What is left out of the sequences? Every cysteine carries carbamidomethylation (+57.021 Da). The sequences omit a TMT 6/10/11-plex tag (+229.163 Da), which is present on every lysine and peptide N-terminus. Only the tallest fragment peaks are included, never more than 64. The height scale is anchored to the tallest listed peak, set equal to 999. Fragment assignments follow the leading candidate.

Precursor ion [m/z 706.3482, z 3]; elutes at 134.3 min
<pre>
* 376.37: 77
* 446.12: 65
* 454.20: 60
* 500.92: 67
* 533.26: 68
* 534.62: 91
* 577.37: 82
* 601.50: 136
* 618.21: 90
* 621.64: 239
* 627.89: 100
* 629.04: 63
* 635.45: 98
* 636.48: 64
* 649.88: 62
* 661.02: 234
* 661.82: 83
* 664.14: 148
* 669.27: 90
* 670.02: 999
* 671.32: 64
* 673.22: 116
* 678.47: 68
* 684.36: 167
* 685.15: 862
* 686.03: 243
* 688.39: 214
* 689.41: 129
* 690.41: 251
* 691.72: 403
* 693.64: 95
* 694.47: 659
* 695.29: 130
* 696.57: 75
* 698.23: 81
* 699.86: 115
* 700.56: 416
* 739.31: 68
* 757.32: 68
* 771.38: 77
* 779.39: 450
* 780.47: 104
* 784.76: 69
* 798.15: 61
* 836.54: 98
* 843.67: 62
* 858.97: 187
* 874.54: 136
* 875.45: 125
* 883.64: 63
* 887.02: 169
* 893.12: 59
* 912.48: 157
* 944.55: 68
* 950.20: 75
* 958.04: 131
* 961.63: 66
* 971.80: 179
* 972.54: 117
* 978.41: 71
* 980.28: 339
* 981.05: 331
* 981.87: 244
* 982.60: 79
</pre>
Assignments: 533.26 y5 | 691.72 y7 | 670.02 y13(2+) | 887.02 y17(2+) | 577.37 b3 | 779.39 b5 | 978.41 b7 | 893.12 b15(2+) | 912.48 b16-H2O(2+) | 836.54 y16(2+) or b14(2+) | 700.56 prec-H2O(3+) | 780.47 b5 13C
Candidate peptides: {"DTMSDQALEALSASLGTR with a sodium ion in place of a proton (+21.982 Da); the site is not settled": 0.90}

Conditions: Origin (species): Homo sapiens. Peptides were produced with trypsin as the protease. The peptide ions were fragmented by CID; the mass spectrometer was Orbitrap Fusion Lumos. Expect fragment mass errors of up to 0.5 m/z.